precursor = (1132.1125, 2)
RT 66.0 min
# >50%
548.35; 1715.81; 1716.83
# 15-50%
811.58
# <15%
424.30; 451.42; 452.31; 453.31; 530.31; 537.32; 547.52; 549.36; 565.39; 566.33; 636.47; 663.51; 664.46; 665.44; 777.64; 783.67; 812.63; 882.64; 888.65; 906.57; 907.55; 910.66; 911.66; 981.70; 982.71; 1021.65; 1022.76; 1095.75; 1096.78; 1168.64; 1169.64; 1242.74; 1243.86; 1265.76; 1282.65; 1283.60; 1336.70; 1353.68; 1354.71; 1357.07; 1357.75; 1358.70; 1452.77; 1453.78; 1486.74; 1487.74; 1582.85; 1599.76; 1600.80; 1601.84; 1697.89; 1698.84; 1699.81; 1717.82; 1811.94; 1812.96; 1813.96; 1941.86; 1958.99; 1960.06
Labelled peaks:
- 424.30: a1
- 451.42: y1
- 452.31: b1
- 453.31: b1 isotope
- 530.31: y2-H2O
- 547.52: b2-H2O
- 548.35: y2
- 549.36: y2 isotope
- 565.39: b2
- 566.33: b2 isotope
- 636.47: a3
- 663.51: y3
- 664.46: b3
- 665.44: b3 isotope
- 783.67: a4
- 811.58: b4
- 812.63: b4 isotope
- 882.64: a5
- 910.66: b5
- 911.66: b5 isotope
- 981.70: b6
- 982.71: b6 isotope
- 1021.65: y6
- 1022.76: y6 isotope
- 1095.75: b7
- 1096.78: b7 isotope
- 1168.64: y7
- 1169.64: y7 isotope
- 1242.74: b8
- 1243.86: b8 isotope
- 1282.65: y8
- 1283.60: y8 isotope
- 1336.70: y9-NH3
- 1353.68: y9
- 1354.71: y9 isotope
- 1357.75: b9
- 1358.70: b9 isotope
- 1452.77: y10
- 1453.78: y10 isotope
- 1486.74: b10
- 1487.74: b10 isotope
- 1599.76: y11
- 1600.80: b11
- 1601.84: b11 isotope
- 1697.89: b12-H2O
- 1698.84: y12
- 1699.81: y12 isotope
- 1715.81: b12
- 1716.83: b12 isotope
- 1811.94: y13
- 1812.96: b13
- 1813.96: b13 isotope
Peptide call: (+304.21)-FLVFVANFDENDPK(+304.21) (prob. 99%)
Modifications: an iTRAQ 8-plex tag on the N-terminus and an iTRAQ 8-plex tag on K14
Elemental formula: C92[13C]14H159N23[15N]2O29
Theoretical neutral mass: 2262.2146 Da
Precursor error: -1.8 ppm
Matched intensity: 92%
Cleavages seen: 13 of 13
Protein: Rab GDP dissociation inhibitor alpha (Gdi1, P50398)
Protein positions: 143-156
Measured neutral mass: 2262.210 Da

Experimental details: Source organism: Rattus rattus. Conditions of this sample: material: INS-1E insulinoma cells; strain: INS-1E. The protease here was trypsin. Mass spectrometer LTQ Orbitrap Velos, fragmentation CID. Low-resolution MS/MS; allow 0.5 m/z on fragment masses.